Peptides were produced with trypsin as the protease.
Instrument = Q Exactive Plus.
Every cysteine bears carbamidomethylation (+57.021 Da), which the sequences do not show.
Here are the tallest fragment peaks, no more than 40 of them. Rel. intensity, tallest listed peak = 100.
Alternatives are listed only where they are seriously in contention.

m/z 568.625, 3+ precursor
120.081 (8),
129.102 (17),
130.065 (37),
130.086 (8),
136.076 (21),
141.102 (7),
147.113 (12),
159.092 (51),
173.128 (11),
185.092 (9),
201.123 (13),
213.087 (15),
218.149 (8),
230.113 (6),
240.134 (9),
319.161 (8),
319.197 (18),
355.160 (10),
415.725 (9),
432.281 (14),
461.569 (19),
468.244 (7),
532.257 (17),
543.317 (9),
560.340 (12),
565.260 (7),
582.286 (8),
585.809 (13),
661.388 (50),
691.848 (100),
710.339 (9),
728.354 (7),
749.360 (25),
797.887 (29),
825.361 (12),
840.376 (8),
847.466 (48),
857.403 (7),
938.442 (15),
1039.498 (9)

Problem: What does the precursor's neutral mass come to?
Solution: Applying (m/z − 1.00728) × 3 yields 1702.853 Da.

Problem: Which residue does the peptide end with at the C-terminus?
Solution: Lysine [K].

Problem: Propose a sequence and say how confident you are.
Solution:
1. QKDINEEWTQLTAK, 99%

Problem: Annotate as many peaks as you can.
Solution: b2-H2O^2+ 120.081; y1-H2O 129.102; y1-NH3 130.086; y1 147.113; immonium W 159.092; y2-NH3 201.123; y2 218.149; internal TQ 230.113; b2-NH3 240.134; y3 319.197; b3-NH3 355.160; y7-NH3^2+ 415.725; y4 432.281; b4-NH3 468.244; y5-NH3 543.317; y5 560.340; b5-NH3 582.286; y6 661.388; b6 728.354; b7-NH3 840.376; y7 847.466; b7 857.403

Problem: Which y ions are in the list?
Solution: y1, y2, y3, y4, y5, y6 and y7.